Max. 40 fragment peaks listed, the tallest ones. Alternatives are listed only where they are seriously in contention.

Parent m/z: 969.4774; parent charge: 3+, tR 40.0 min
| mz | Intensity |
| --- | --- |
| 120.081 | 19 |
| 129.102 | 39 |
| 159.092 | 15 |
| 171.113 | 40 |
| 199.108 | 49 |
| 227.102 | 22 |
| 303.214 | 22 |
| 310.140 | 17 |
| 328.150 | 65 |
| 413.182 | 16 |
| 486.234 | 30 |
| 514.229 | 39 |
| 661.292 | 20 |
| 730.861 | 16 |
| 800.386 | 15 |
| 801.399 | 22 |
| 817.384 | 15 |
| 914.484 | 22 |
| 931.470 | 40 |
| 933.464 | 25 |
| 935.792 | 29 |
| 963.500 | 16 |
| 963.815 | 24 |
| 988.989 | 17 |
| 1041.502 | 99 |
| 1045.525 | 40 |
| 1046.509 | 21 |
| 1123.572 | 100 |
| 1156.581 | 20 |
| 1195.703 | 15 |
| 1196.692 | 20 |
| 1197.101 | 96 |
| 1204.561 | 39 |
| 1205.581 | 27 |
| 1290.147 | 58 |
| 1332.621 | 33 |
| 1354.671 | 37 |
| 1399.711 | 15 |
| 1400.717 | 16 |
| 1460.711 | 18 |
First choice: TPEWFGVIDSWKKQYPFSYEDRK (99%)
Modified residues: none | Calculated monoisotopic mass: 2905.4075 Da | Intensity explained: 85% | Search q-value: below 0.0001 | From protein: Acetolactate synthase (Amuc_1650, B2UM25) | Position in protein: 360-382 | Protein's organism: Akkermansia muciniphila | Neutral mass: 2905.410 Da | Order not shown by the fragments: G6-V7, S10-K12, P16-D21, R22-K23
Matched peaks: 120.08: imm F, 129.10: y1-H2O, 159.09: imm W, 171.11: a2, 199.11: b2, 227.10: int(PE), 303.21: y2, 310.14: b3-H2O, 328.15: b3, 413.18: int(PEW), 486.23: a4, 514.23: b4, 661.29: b5, 730.86: y11++, 817.38: b7, 931.47: y14++, 933.46: b15++, 935.79: y22+++, 963.82: prec-NH3+++, 988.99: y15++, 1041.50: y8, 1045.53: y16++, 1046.51: b17-H2O++, 1123.57: y18++, 1197.10: y19++, 1204.56: y9, 1290.15: y20++, 1332.62: y10, 1354.67: y21++, 1460.71: y11

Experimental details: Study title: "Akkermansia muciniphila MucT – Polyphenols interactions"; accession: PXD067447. Biological source: Akkermansia muciniphila ATCC BAA-835. Recorded for this sample: strain: MucT (ATCC BAA-835); material: cells; medium: basal medium; treatment: vehicle control; time: 12 h. Proteins were digested with trypsin. The fragmentation method was HCD, and the measurements were made on Orbitrap Exploris 480.